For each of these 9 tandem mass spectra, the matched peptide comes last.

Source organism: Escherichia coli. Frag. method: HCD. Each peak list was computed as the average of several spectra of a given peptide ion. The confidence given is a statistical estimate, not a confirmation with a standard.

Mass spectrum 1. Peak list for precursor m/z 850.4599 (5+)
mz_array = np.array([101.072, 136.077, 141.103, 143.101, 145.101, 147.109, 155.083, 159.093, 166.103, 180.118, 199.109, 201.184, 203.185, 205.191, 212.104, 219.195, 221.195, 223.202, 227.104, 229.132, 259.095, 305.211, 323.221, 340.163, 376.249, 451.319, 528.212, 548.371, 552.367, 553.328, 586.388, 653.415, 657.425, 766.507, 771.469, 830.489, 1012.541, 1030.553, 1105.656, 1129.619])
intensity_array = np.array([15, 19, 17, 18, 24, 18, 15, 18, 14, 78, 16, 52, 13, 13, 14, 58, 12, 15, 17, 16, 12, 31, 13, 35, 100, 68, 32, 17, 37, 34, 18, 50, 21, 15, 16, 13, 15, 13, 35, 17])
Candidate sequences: {"(itraq8)-APLANN(deam)GSVLEQSTPNK(itraq8)WPEWDVPGGQLTTK(itraq8)": "90%"}
Mods: an iTRAQ 8-plex tag on the N-terminus, deamidation on N6, an iTRAQ 8-plex tag on K17 and an iTRAQ 8-plex tag on K31 | Molecular formula: C169[13C]21H299N48[15N]3O58 | Species: Escherichia coli
Labelled peaks: 451.319 = y1 | 552.367 = y2 | 653.415 = y3 | 766.507 = y4 | 1105.656 = y8 | 553.328 = y8 2+ | 376.249 = b1 | 586.388 = b3 | 657.425 = b4 | 771.469 = b5 | 1030.553 = b8 | 1129.619 = b9 | 1012.541 = b8-H2O | 155.083 = int. PG | 199.109 = int. TP | 212.104 = int. PN | 227.104 = int. PE | 340.163 = int. PGGQ | 528.212 = int. PEWD | 830.489 = int. PNK(itraq8)W | 101.072 = immonium Q | 159.093 = immonium W | 305.211 = cleaved tag

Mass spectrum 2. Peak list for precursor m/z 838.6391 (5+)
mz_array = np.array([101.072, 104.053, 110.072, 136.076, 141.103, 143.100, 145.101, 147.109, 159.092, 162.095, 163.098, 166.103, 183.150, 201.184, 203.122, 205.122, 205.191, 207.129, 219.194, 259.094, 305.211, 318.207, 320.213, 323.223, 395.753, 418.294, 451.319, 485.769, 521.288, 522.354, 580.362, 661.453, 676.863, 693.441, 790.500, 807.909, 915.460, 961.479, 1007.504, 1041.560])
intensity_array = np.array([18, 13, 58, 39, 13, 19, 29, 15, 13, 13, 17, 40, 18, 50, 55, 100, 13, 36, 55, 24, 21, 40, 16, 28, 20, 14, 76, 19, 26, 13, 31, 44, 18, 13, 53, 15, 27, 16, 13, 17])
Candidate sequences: {"(itraq8)-IENATHAPVDFDTNIATTITAHDAGYINQPLEK(itraq8)": "90%"}
Mods: an iTRAQ 8-plex tag on the N-terminus and an iTRAQ 8-plex tag on K33 | Molecular formula: C171[13C]14H290N48[15N]2O60 | Species: Escherichia coli
Labelled peaks: 451.319 = y1 | 580.362 = y2 | 693.441 = y3 | 790.500 = y4 | 395.753 = y4 2+ | 418.294 = b1 | 485.769 = b6 2+ | 1041.560 = b7 | 521.288 = b7 2+ | 676.863 = b10 2+ | 807.909 = b12 2+ | 915.460 = b14 2+ | 1007.504 = b16 2+ | 101.072 = immonium Q | 110.072 = immonium H | 136.076 = immonium Y | 305.211 = cleaved tag

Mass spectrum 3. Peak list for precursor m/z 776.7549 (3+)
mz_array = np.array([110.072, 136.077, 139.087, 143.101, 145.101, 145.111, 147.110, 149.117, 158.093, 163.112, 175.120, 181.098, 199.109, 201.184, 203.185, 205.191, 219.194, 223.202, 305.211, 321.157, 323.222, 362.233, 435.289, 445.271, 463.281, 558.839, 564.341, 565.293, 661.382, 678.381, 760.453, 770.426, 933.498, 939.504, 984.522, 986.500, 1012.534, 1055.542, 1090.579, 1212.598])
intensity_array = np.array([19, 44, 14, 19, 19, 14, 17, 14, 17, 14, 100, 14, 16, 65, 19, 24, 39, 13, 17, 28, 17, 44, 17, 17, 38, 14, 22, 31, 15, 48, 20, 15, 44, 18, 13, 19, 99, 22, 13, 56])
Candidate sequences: {"(itraq8)-GTPTVISRPESEFTAIYR": "99%"}
Mods: an iTRAQ 8-plex tag on the N-terminus | Molecular formula: C97[13C]7H166N27[15N]O32 | Species: Escherichia coli
Labelled peaks: 175.120 = y1 | 770.426 = y6 | 986.500 = y8 | 1212.598 = y10 | 933.498 = y16 2+ | 362.233 = b1 | 463.281 = b2 | 661.382 = b4 | 760.453 = b5 | 558.839 = b8 2+ | 939.504 = b15 2+ | 158.093 = y1-NH3 | 321.157 = y2-NH3 | 445.271 = b2-H2O | 435.289 = a2 | 181.098 = int. TP-H2O | 199.109 = int. TP | 136.077 = immonium Y | 305.211 = cleaved tag

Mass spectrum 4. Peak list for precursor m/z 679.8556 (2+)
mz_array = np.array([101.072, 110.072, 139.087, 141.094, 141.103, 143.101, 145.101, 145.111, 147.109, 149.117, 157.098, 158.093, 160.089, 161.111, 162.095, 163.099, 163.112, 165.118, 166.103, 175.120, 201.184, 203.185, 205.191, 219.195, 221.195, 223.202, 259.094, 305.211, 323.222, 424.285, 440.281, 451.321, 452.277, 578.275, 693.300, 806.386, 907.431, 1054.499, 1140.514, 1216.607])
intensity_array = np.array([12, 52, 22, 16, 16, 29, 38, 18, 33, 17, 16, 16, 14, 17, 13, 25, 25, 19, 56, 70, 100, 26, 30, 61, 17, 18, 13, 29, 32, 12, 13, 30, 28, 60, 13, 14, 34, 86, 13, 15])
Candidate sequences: {"(itraq8)-FTIDC(cam)SGVR": "99%"}
Mods: an iTRAQ 8-plex tag on the N-terminus and carbamidomethylation on C5 | Molecular formula: C51[13C]7H95N16[15N]O18S | Species: Escherichia coli
Labelled peaks: 175.120 = y1 | 578.275 = y5 | 693.300 = y6 | 806.386 = y7 | 907.431 = y8 | 452.277 = b1 | 158.093 = y1-NH3 | 424.285 = a1 | 305.211 = cleaved tag

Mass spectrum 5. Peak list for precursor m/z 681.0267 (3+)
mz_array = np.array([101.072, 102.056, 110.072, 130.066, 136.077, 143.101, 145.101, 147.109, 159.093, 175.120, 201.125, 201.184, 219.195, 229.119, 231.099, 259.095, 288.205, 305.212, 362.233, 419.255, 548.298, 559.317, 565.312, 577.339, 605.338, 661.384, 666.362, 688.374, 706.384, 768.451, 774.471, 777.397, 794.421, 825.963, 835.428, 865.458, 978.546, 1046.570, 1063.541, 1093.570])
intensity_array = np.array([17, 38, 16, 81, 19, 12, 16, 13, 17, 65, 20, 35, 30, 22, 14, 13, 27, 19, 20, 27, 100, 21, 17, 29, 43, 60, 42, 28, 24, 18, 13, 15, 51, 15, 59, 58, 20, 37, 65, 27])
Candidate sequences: {"(itraq8)-GGWTELDLAQTNYLR": "99%"}
Mods: an iTRAQ 8-plex tag on the N-terminus | Molecular formula: C84[13C]7H141N24[15N]O28 | Species: Escherichia coli
Labelled peaks: 175.120 = y1 | 288.205 = y2 | 565.312 = y4 | 666.362 = y5 | 794.421 = y6 | 865.458 = y7 | 978.546 = y8 | 1093.570 = y9 | 362.233 = b1 | 419.255 = b2 | 605.338 = b3 | 706.384 = b4 | 835.428 = b5 | 1063.541 = b7 | 777.397 = y6-NH3 | 688.374 = b4-H2O | 577.339 = a3 | 201.125 = int. LD-CO | 229.119 = int. LD | 231.099 = int. TE | 101.072 = immonium Q | 102.056 = immonium E | 136.077 = immonium Y | 159.093 = immonium W | 305.212 = cleaved tag

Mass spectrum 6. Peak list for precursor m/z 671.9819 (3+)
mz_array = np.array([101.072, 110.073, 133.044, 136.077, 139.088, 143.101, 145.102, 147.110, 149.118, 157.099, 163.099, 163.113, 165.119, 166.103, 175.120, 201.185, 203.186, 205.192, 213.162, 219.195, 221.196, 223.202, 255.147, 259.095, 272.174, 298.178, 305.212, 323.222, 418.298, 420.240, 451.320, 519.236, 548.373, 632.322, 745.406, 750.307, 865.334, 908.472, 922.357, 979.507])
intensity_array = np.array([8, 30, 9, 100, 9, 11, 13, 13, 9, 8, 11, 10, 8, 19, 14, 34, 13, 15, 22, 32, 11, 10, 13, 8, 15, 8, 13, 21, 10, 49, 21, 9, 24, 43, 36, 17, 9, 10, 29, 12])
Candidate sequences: {"(itraq8)-DPDIYAIGDC(cam)ASC(cam)PR": "99%"}
Mods: an iTRAQ 8-plex tag on the N-terminus, carbamidomethylation on C10 and carbamidomethylation on C13 | Molecular formula: C77[13C]7H132N23[15N]O29S2 | Species: Escherichia coli
Labelled peaks: 175.120 = y1 | 272.174 = y2 | 519.236 = y4 | 750.307 = y6 | 865.334 = y7 | 922.357 = y8 | 420.240 = b1 | 632.322 = b3 | 745.406 = b4 | 908.472 = b5 | 979.507 = b6 | 255.147 = y2-NH3 | 133.044 = immonium C(cam) | 136.077 = immonium Y | 305.212 = cleaved tag

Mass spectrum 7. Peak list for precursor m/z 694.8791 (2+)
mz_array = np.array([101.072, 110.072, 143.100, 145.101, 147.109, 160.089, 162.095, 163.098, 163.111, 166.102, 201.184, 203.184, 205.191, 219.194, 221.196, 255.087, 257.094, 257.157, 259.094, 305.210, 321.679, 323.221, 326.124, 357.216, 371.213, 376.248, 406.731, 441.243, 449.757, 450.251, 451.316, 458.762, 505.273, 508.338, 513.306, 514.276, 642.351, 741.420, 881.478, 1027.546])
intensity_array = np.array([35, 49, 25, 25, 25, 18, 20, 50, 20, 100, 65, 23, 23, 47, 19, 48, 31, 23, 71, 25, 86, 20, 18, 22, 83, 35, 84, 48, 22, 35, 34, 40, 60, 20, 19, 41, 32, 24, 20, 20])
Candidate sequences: {"(itraq8)-AHEVASQLVM": "99%"}
Mods: an iTRAQ 8-plex tag on the N-terminus | Molecular formula: C53[13C]7H101N16[15N]O18S | Species: Escherichia coli
Labelled peaks: 376.248 = b1 | 513.306 = b2 | 642.351 = b3 | 741.420 = b4 | 406.731 = b5 2+ | 450.251 = b6 2+ | 1027.546 = b7 | 514.276 = b7 2+ | 881.478 = b6-H2O | 441.243 = b6-H2O 2+ | 505.273 = b7-H2O 2+ | 101.072 = immonium Q | 110.072 = immonium H | 305.210 = cleaved tag

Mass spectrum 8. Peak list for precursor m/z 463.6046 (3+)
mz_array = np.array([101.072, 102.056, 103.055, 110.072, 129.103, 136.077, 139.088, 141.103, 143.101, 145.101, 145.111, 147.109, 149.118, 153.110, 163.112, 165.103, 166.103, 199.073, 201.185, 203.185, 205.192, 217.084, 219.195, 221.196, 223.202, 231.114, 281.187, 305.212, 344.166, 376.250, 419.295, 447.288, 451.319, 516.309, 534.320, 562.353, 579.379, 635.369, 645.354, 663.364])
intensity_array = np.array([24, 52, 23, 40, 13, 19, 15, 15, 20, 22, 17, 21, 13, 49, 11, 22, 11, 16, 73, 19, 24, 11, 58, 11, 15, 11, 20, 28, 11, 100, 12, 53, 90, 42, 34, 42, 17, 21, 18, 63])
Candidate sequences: {"(itraq8)-AASEFQK(itraq8)": "99%"}
Mods: an iTRAQ 8-plex tag on the N-terminus and an iTRAQ 8-plex tag on K7 | Molecular formula: C48[13C]14H101N15[15N]2O18 | Species: Escherichia coli
Labelled peaks: 451.319 = y1 | 579.379 = y2 | 376.250 = b1 | 447.288 = b2 | 534.320 = b3 | 663.364 = b4 | 562.353 = y2-NH3 | 516.309 = b3-H2O | 645.354 = b4-H2O | 419.295 = a2 | 635.369 = a4 | 199.073 = int. SE-H2O | 217.084 = int. SE | 101.072 = immonium Q | 102.056 = immonium E | 305.212 = cleaved tag

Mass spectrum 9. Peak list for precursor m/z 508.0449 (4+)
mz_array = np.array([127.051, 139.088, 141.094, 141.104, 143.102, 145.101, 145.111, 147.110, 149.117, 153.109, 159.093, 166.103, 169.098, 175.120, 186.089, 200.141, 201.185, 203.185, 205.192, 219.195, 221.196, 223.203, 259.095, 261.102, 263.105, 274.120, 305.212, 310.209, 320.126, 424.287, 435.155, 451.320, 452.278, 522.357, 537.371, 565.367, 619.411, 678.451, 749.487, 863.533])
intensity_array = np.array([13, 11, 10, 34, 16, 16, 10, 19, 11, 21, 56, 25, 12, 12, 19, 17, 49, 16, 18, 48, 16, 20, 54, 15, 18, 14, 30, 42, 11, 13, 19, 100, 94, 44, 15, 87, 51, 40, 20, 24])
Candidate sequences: {"(itraq8)-FLLANLN(deam)GFDPAK(itraq8)": "98%"}
Mods: an iTRAQ 8-plex tag on the N-terminus, deamidation on N7 and an iTRAQ 8-plex tag on K13 | Molecular formula: C81[13C]14H149N21[15N]2O25 | Species: Escherichia coli
Labelled peaks: 451.320 = y1 | 522.357 = y2 | 619.411 = y3 | 310.209 = y3 2+ | 452.278 = b1 | 565.367 = b2 | 678.451 = b3 | 749.487 = b4 | 863.533 = b5 | 424.287 = a1 | 537.371 = a2 | 141.104 = int. PA-CO | 169.098 = int. PA | 186.089 = int. AN | 263.105 = int. FD | 320.126 = int. N(deam)GF | 435.155 = int. N(deam)GFD | 305.212 = cleaved tag